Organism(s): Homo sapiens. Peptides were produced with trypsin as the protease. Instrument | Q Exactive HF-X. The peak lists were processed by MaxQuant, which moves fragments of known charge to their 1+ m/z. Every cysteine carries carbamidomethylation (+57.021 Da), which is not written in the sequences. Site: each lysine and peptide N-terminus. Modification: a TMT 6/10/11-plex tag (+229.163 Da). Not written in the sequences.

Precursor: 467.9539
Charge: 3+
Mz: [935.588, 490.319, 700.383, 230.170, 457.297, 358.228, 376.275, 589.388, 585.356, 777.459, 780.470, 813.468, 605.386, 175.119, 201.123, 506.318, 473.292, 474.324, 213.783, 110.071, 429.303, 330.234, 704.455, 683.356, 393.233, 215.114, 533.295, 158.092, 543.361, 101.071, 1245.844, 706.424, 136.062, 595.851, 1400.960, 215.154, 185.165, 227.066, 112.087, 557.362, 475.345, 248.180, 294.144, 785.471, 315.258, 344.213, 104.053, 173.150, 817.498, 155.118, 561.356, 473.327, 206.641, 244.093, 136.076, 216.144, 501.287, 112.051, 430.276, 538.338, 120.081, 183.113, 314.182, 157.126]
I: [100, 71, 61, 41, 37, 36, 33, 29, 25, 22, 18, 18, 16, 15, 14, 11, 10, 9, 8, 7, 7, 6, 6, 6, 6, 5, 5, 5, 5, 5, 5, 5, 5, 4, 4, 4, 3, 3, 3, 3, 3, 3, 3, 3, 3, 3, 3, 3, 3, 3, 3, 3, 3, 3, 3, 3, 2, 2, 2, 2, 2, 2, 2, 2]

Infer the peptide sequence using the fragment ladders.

Precursor m/z = 467.9539, charge = 3+, neutral mass = 1400.840 Da.

The y series goes from the C-terminus, and its starting value is water plus a proton (19.018):
y1 376.275: +357.257 = K(+229.16)
y2 490.319: +114.044 = N
y3 589.388: +99.069 = V
y5 817.498: +228.110 = possibly D + L/I, or E + V, or M + P
Between the last y ion and the whole peptide (MH+): 584.35 = residues left unassigned

The b-ion series, read from the N-terminus, with a start of 1.007 (one proton):
b1 358.228: +357.221 = Q with the terminal +229.16
b2 457.297: +99.069 = V
b3 585.356: +128.059 = Q
b4 700.383: +115.027 = perhaps D
b5 813.468: +113.085 = L/I
Subtract the last b ion from the whole peptide (MH+, less water): 570.37 = residues left unassigned

Together the steps give QVQ<115.027>LVNK, with each open stretch written as its mass. L is written for L/I.

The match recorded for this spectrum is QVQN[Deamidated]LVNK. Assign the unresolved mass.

- N[Deamidated]: calculated 115.027, observed 115.027
Whole peptide: calculated 1400.839 Da, measured 1400.840.

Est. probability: 99%
Annotated peaks:
| m/z | ion |
|---|---|
| 101.071 | immonium Q |
| 230.170 | tag ion |
| 244.093 | internal-QN[Deamidated] |
| 330.234 | a1 |
| 358.228 | b1 |
| 376.275 | y1 |
| 429.303 | a2 |
| 457.297 | b2 |
| 473.292 | y2-NH3 |
| 490.319 | y2 |
| 557.362 | a3 |
| 585.356 | b3 |
| 589.388 | y3 |
| 683.356 | b4-NH3 |
| 700.383 | b4 |
| 785.471 | a5 |
| 813.468 | b5 |
| 817.498 | y5 |